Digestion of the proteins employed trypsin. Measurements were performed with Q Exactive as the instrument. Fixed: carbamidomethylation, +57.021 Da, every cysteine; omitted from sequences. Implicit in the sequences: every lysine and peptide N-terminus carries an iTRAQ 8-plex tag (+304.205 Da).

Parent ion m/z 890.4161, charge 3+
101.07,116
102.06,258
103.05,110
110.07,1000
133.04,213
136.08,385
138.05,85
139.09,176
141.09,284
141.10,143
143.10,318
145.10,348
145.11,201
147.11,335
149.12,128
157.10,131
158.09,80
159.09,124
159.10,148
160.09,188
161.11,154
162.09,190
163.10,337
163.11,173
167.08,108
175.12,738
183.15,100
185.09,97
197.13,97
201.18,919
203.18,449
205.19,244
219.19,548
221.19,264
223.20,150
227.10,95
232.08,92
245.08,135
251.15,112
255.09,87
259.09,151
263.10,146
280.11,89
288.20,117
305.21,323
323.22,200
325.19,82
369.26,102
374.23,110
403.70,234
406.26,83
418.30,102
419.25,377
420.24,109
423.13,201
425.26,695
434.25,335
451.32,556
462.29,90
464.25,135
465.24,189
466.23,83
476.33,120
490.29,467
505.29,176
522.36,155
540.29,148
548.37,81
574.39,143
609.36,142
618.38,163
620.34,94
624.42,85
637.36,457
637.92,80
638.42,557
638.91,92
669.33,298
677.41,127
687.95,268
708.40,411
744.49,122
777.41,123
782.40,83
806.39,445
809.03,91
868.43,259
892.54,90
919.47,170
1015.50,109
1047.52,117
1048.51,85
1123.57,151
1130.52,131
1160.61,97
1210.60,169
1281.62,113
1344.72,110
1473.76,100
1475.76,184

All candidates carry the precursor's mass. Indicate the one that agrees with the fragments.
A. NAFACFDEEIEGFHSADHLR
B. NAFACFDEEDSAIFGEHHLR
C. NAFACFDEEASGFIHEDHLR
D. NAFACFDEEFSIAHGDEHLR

Option C: NAFACFDEEASGFIHEDHLR. The b and y ions that match come to 12 for A, 12 for B, 18 for C and 13 for D.

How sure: secure
Interpreted peaks:
ion	m/z
immonium E	102.06
immonium H	110.07
immonium C(cam)	133.04
y1-NH3	158.09
y1	175.12
y2	288.20
y6(2+)	403.70
b1	419.25
internal CFD	423.13
y3	425.26
a2	462.29
b2	490.29
y4	540.29
a3	609.36
b3-NH3	620.34
b3	637.36
y5	669.33
b4	708.40
y6	806.39
b5	868.43
y7	919.47
b6	1015.50
y9	1123.57
b7	1130.52
y10	1210.60
y11	1281.62